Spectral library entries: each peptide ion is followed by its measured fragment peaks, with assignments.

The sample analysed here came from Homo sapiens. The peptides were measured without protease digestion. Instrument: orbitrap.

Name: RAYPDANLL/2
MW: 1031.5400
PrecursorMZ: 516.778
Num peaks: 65
72.080 18
83.050 1
84.081 12
86.097 96 immonium L/I
87.044 6
87.056 14 immonium N
89.060 11
99.044 6
102.055 1
110.071 1
111.044 4
120.081 12
129.102 10
131.070 1
132.102 10 y1
133.086 13
136.076 12 immonium Y
143.117 6
155.069 5
165.054 3
166.086 3
167.082 2
171.112 2
173.081 3
177.112 4
182.081 6
186.087 5 int. AN
195.122 4
200.139 3
201.124 1
213.086 2 int. PD
219.249 1
228.143 1 b2
245.186 6 y2
249.160 1
254.150 3
284.123 1 int. PDA
287.149 4
341.561 2
349.186 1
363.214 4 a3
380.155 2
391.209 20 b3
398.165 1 int. PDAN
448.217 1
450.596 2
466.229 1
499.274 11
555.325 1
603.286 45 b5
625.310 1
674.324 28 b6
748.433 11
760.376 15 a7
771.340 5 b7-NH3
772.353 1
788.367 100 b7
845.404 1
863.459 11
873.453 13 a8
884.440 1
885.429 1
901.446 8 b8
934.501 6
996.457 1
How sure: confident

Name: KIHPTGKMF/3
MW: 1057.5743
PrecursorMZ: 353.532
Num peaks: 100
74.060 4 immonium T
84.045 7
84.081 79 immonium K-NH3
86.097 100 immonium L/I
87.056 14
103.076 2
104.053 13 immonium M
110.071 68 immonium H
116.071 2
119.049 2
120.081 60 immonium F
129.102 56
132.102 8
136.075 24
141.102 6
165.054 2
166.086 27 y1
167.615 9
169.097 4
169.133 15
171.113 5
181.612 7 b3-NH3^2+
182.082 4
186.124 13
197.129 9
197.165 5
199.108 5
204.049 4
212.100 8
223.155 5
229.155 5
234.124 6
251.149 18
254.160 2
267.109 3
279.143 8
285.228 2
286.859 2
287.170 6 int. TGK
290.150 4
297.126 4 y2
308.160 4
312.840 3
317.985 6
318.506 5
330.850 55
331.115 15
334.827 6
335.996 8
338.850 4
341.506 4
341.842 9
361.233 7 b3-H2O
362.220 15 b3-NH3
379.247 8 b3
384.224 12 int. PTGK
388.218 4
398.203 4
400.198 3 y7-H2O^2+
405.234 3
414.715 2
415.268 3
415.767 8
418.211 9 int. TGKM
423.231 2
423.779 4
425.216 3
428.727 6
441.271 5
469.229 13
471.812 10
474.303 19
482.243 6 y4
486.772 2
495.257 4
497.254 6
515.266 8 int. PTGKM
521.211 14
533.273 5
547.248 2
552.282 2
583.291 7 y5
611.361 20
618.373 3
619.378 5
621.316 2
639.307 2
680.342 33 y6
700.305 17
746.462 5
747.475 16
748.468 6
774.424 3
784.401 10
846.542 3
855.443 21
883.453 4
909.420 9
943.605 73
1058.578 25 parent
How sure: confident

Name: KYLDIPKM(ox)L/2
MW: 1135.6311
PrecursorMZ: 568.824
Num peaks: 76
84.045 10
84.081 33 immonium K-NH3
86.097 22 immonium L/I
88.040 1 immonium D
101.071 14
101.108 2 a1
102.056 1
110.072 9
119.049 1
120.081 23
129.102 44
136.075 100 immonium Y
143.118 9
147.045 2
165.055 3
166.086 6
171.113 4
181.097 2
182.081 3
183.148 1
186.125 2
187.109 2
197.131 1
215.139 5 y2-CH4SO
218.923 5
226.155 10
235.109 1
243.108 1
243.143 2
247.144 2
276.135 7
277.115 2
279.136 7 y2
292.129 4
292.163 2 b2
294.143 1
296.331 1
299.139 54
319.139 6
327.135 7
353.191 2
354.178 3
390.213 9 y3-NH3
392.183 2 int. YLD
395.826 1
405.249 2 b3
407.237 2 y3
424.181 2
440.288 5 y4-CH4SO
441.217 1
455.193 1
465.211 3
474.264 1
483.234 6
500.256 2
501.246 13
504.286 18 y4
512.281 1
518.273 8
520.278 2 b4
536.819 3 parent-CH4SO^2+
537.838 1
552.261 3
556.309 2
605.371 2
617.366 2 y5
628.307 1
629.307 2
633.359 9 b5
647.324 2
683.350 18
793.392 18
794.384 25
812.414 2
858.509 4 b7
968.412 2
How sure: confident

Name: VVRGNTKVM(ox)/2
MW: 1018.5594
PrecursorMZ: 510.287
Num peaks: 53
72.080 14 immonium V
75.027 2
84.045 1
84.081 14 immonium K-NH3
110.071 4
112.088 1 immonium R-NH3
129.102 26
136.075 2
146.201 1
147.040 3
149.026 1
159.113 10
166.053 25 y1
171.149 6 a2
182.081 3
187.107 2
199.144 2 b2
201.123 6 y2-CH4SO
219.985 1
230.150 2 int. TK
265.121 15 y2
334.147 4
355.243 1 b3
369.226 2 b7-H2O^2+
375.679 3
384.684 2
393.215 1 y3
397.791 1
411.199 1
415.803 2
417.690 1
419.259 2
477.772 4
478.286 11 parent-CH4SO^2+
501.292 1
526.308 3 b5
527.736 1
557.320 1
599.363 4 a6
609.348 2 b6-H2O
627.356 12 b6
635.300 1
644.387 9
681.333 1
738.431 5 b7-NH3
755.452 43 b7
826.523 24 a8
834.368 5
836.522 16
854.517 48 b8
937.554 4
956.547 10
1019.571 100 parent
How sure: confident

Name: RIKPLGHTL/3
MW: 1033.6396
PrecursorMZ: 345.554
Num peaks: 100
72.080 12
74.061 21 immonium T
84.045 2
84.081 17 immonium K-NH3
86.097 50 immonium L/I
102.056 1
110.072 22 immonium H
112.087 8 immonium R-NH3
115.087 2
116.070 2
120.081 8
129.102 36
129.113 2 a1
132.102 12 y1
136.076 7
141.102 1
156.077 2
157.108 10
166.114 10
167.093 2
169.097 4
175.118 1
183.149 10
186.124 44
189.117 2
195.088 11
211.144 2
214.119 13 y4^2+
215.139 2 y2-H2O
218.071 8
225.172 8
233.149 7 y2
234.176 2
239.114 2
242.198 14 a2
248.174 8 b4^2+
251.097 2
253.165 2 b2-NH3
257.172 1
263.148 5
263.640 6
268.173 6
270.192 14 b2
278.126 1 int. GHT-H2O
285.167 6
287.219 7
290.718 13
292.524 2
296.135 2 int. GHT
297.162 4
302.156 2
310.181 8 y6-H2O^2+
311.160 4
319.185 8 y6^2+
323.177 2
336.681 2
336.733 3
337.173 12
339.550 5 parent-H2O^3+
352.198 6 y3-H2O
356.242 1
373.281 2
377.229 2
379.245 4
381.259 6 b3-NH3
393.248 2
398.287 32 b3
405.225 5 int. PLGH
409.218 13 y4-H2O
410.761 5
427.229 6 y4
429.275 2
436.267 1
438.286 1
443.275 5 b8-H2O^2+
452.278 7 b8^2+
466.241 1
478.287 44
488.260 2
506.270 3 int. PLGHT
511.371 2
522.302 7 y5-H2O
540.316 7 y5
543.298 76
576.291 9
580.428 1 a5
608.425 2 b5
619.356 8 y6-H2O
637.362 3 y6
642.946 2
660.325 2
665.445 7 b6
690.367 100
774.508 64 a7
784.493 9 b7-H2O
802.503 54 b7
859.554 3
921.552 11
938.440 2
1034.649 27 parent
How sure: confident